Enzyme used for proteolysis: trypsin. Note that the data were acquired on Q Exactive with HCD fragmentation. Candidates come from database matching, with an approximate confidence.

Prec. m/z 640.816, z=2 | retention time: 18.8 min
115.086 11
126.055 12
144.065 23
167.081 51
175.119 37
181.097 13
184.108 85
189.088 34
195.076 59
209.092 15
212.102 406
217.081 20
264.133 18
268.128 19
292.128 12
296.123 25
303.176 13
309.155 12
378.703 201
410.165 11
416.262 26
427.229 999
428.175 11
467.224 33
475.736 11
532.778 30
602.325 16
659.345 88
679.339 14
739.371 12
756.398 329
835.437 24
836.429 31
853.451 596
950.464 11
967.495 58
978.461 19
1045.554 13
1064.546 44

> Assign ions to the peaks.
427.229	y8++
853.451	y8+
212.102	int(PN)
756.398	y7+
378.703	y7++
659.345	y6+
184.108	int(PN-CO)
967.495	y9+
1064.546	y10+
175.119	y1+
189.088	a2+
836.429	y8-NH3+
532.778	y10++
416.262	y3+
296.123	b3-H2O+
835.437	y8-H2O+
217.081	b2+
978.461	b10+
602.325	y5+
303.176	y2+
309.155	int(PNP)
739.371	y7-NH3+
410.165	b4-H2O+
428.175	b4+
475.736	y9-NH3++
950.464	y9-NH3+

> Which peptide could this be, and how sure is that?
DTPNPPGGEIQR
How sure: 0.99

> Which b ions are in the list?
b2, b4 and b10.

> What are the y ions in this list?
y1, y2, y3, y5, y6, y7, y8, y9 and y10.

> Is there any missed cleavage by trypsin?
None present.

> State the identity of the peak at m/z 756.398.
The peak at m/z 756.398 is y7+: the last 7 residues (PGGEIQR), charge 1+.